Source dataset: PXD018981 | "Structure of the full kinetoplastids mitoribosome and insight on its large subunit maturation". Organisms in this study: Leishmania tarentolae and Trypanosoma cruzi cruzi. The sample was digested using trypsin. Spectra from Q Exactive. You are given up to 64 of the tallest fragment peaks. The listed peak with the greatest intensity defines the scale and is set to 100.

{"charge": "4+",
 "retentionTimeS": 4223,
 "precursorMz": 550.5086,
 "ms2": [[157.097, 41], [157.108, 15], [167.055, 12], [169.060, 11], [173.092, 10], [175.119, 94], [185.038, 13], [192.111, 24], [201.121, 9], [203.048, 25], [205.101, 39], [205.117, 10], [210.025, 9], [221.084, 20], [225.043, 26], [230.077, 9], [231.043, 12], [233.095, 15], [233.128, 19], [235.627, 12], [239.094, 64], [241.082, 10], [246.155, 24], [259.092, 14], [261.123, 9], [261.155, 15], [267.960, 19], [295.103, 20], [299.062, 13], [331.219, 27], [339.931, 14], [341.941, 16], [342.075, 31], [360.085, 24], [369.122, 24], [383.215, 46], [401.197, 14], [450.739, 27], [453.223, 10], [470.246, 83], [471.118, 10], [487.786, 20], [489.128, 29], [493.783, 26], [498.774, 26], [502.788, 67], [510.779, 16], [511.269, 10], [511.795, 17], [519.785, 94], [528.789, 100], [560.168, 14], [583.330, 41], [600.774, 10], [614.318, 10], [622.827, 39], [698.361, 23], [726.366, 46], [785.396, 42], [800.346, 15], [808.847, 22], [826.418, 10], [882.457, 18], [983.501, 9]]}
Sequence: C[Pyro-carbamidomethyl]SEEALKKANDGQSDLSHAR
Assignment confidence: moderate, 75%
Runners-up: -
Neutral mass: 2198.005 Da
Explained peaks: y1 175.12 | y2 246.16 | y3 383.22 | y3^2 192.11 | y4 470.25 | y4^2 235.63 | y5 583.33 | y6 698.36 | y7 785.40 | b2 231.04 | b3 360.09 | b4 489.13 | b5 560.17 | b15^2 808.85 | y1-18 157.11 | y4-17 453.22 | b3-18 342.08 | b4-18 471.12 | a2 203.05